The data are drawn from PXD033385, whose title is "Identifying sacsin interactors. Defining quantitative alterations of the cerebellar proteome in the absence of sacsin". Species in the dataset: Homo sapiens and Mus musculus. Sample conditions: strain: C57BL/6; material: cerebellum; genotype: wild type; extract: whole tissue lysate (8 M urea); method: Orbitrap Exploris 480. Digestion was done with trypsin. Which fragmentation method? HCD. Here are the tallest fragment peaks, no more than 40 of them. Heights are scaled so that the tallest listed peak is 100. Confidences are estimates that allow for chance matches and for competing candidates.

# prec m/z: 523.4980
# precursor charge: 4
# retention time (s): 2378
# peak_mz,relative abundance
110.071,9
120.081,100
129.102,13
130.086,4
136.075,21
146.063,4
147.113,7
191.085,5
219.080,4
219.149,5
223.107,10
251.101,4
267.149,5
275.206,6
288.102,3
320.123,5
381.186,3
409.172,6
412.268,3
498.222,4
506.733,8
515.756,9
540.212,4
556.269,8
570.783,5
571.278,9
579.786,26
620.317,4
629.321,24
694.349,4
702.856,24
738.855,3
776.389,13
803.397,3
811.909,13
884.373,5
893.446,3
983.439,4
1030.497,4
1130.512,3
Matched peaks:
y1 +K	147.113
y2 +K	275.206
y3 +H	412.268
y8^2+	515.756
y9^2+ +Q	579.786
y10^2+ +V	629.321
y11^2+ +F	702.856
y12^2+ +F	776.389
y13^2+ +A	811.909
y14^2+ +Y	893.446
b2 +MS	219.080
b5 +SYA	540.212
y1-H2O	129.102
y1-NH3	130.086
y9-H2O^2+	570.783
y9-NH3^2+	571.278
y10-H2O^2+	620.317
y11-NH3^2+	694.349
y13-NH3^2+	803.397
b3-H2O	288.102
a2	191.085
int SY-CO	223.107
int SY	251.101
int SSYA	409.172
immonium H	110.071
immonium F	120.081
immonium Y	136.075
Best match: MSSYAFFVQTCREEHKK, probability 99%
Calculated mass: 2089.9714 Da; Mass error: -4.0 ppm; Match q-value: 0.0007; Precursor neutral mass: 2089.963 Da